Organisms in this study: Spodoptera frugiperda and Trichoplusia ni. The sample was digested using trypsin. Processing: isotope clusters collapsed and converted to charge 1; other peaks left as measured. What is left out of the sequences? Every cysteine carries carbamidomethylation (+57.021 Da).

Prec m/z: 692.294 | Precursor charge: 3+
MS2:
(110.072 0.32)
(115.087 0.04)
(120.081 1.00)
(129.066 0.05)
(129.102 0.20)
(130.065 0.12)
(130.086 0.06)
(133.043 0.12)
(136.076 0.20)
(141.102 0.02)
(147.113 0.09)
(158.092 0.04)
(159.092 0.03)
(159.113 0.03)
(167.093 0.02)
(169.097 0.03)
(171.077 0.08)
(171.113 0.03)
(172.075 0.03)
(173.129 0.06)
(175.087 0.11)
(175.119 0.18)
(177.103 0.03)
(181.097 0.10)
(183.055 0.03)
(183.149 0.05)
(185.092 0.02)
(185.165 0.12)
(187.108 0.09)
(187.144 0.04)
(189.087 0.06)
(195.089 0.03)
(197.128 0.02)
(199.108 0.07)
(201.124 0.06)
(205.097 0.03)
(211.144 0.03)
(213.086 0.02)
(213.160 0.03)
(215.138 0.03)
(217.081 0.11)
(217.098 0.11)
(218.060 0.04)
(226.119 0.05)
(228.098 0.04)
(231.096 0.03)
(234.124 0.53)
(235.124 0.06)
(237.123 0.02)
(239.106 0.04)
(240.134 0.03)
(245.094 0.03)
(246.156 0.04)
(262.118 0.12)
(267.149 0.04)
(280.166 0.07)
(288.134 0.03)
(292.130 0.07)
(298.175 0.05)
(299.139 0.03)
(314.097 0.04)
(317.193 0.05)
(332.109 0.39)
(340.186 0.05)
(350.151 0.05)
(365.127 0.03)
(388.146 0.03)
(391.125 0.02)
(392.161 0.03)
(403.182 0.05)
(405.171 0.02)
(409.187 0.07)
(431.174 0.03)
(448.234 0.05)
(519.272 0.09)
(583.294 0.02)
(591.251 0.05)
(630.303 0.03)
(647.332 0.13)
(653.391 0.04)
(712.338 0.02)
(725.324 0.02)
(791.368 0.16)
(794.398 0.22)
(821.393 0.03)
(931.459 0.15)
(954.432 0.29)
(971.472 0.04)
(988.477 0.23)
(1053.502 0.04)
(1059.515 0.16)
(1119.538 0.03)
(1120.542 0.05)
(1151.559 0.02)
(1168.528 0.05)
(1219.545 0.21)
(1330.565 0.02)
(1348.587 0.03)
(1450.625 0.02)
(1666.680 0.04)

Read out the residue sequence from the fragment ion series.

For the precursor at m/z 692.294 in charge state 3+, the neutral mass is 2073.860 Da.

y ions read from the C-terminal end; the starting point is water plus a proton (19.018):
y1 175.119: +156.101 = R
y2 246.156: +71.037 = A
y3 317.193: +71.037 = A
y4 448.234: +131.041 = M
y5 519.272: +71.038 = A
y6 647.332: +128.060 = Q
y7 794.398: +147.066 = F
y8 931.459: +137.061 = H
y9 988.477: +57.018 = G
y10 1059.515: +71.038 = A
y11 1219.545: +160.030 = C(+57.02)
y12 1348.587: +129.042 = E
y ion 1666.680: +318.093 = a stretch that the mass alone does not identify
Last y ion to MH+: 408.19 = a stretch that the mass alone does not identify

b-ion ladder, read starting at the N-terminus, from a single proton (1.007):
b2 262.118: +261.111 = a gap consistent with F + N
b3 409.187: +147.069 = F

Combined: (261.111 Da)F(318.093 Da)ECAGHFQAMAAR. These steps give only the mass of each gap.

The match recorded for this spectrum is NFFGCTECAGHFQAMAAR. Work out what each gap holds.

NF weighs 261.111, for the gap of 261.111.
GC(cam)T weighs 318.100, for the gap of 318.093.
The peptide's calculated mass is 2073.861 Da.

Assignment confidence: 0.99
Peaks accounted for: 110.072: imm(H), 120.081: imm(F), 129.066: AG internal, 133.043: imm(C(cam)), 158.092: y1-17, 167.093: GH-28 internal, 175.119: y1, 177.103: FG-28 internal, 195.089: GH internal, 205.097: FG internal, 213.086: TE-18 internal, 218.060: GC internal, 231.096: TE internal, 234.124: a2, 245.094: b2-17, 246.156: y2, 262.118: b2, 317.193: y3, 365.127: FGC internal, 391.125: CTE internal, 392.161: b3-17, 409.187: b3, 448.234: y4, 519.272: y5, 630.303: y6-17, 647.332: y6, 725.324: y13^2, 794.398: y7, 931.459: y8, 988.477: y9, 1059.515: y10, 1219.545: y11, 1348.587: y12, 1666.680: y15